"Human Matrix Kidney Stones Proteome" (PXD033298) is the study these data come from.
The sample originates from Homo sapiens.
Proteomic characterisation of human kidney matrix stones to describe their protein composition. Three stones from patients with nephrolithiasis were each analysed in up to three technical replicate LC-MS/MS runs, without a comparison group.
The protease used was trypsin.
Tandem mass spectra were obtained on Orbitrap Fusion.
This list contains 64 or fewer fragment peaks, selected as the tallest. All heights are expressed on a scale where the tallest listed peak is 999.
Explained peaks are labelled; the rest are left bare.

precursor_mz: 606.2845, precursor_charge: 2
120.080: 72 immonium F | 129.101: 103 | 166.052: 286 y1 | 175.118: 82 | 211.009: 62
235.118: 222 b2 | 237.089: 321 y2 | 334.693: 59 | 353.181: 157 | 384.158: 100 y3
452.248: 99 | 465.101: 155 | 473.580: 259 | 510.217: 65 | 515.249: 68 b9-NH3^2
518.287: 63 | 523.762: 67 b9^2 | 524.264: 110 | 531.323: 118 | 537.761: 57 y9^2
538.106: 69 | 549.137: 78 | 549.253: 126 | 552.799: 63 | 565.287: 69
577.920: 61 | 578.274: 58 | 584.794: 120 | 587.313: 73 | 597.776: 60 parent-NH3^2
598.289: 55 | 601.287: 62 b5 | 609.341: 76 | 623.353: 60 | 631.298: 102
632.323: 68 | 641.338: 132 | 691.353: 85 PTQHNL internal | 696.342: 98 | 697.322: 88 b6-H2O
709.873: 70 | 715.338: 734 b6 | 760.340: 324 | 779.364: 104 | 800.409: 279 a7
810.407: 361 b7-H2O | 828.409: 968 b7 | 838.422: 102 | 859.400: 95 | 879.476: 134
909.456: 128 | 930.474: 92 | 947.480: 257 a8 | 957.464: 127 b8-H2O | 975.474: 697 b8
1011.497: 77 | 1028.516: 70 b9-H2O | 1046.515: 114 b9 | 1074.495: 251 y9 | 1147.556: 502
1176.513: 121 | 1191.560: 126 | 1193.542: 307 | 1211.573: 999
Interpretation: HPTQHNLFAM(ox)
Match confidence: confident
Chemical formula: C53H78N16O15S | Precursor error: -0.7 ppm | Intensity explained: 48% | Cleavages seen: 7 of 9 | From protein: Pro-epidermal growth factor (EGF, P01133) | Residues: 243-252 | Protein's organism: Homo sapiens | Precursor neutral mass: 1210.554 Da | Cleavage: one end was not made by the enzyme | Stretches of unproven order: T3-H5